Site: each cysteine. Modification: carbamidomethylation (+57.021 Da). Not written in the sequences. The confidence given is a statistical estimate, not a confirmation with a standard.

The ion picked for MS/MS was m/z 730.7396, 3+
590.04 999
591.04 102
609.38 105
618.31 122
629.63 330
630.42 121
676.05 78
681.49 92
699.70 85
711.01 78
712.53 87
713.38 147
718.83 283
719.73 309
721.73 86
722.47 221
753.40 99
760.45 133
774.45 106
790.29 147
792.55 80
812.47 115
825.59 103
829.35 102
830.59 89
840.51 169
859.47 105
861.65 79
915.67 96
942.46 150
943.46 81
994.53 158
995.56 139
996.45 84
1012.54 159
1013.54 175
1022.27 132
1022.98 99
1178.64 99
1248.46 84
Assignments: 753.40 (y7) | 840.51 (y8) | 1178.64 (y11) | 590.04 (y11 2+) | 790.29 (y15 2+) | 812.47 (b8) | 1012.54 (b10) | 676.05 (b13 2+) | 719.73 (b14 2+) | 829.35 (b16 2+) | 915.67 (b18 2+) | 994.53 (b10-H2O)
Proposed peptides:
- VADVLNSLSIPQISYGATTLK (90%)
PTMs: none; Explained intensity: 42%; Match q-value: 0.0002; Precursor neutral mass: 2189.197 Da

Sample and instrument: The sample was prepared from Magallana gigas. Experimental condition: material: gill mitochondria; extract: phosphoprotein-enriched mitochondrial proteins. For digestion, trypsin was used. Fragment tolerance: 0.5 m/z.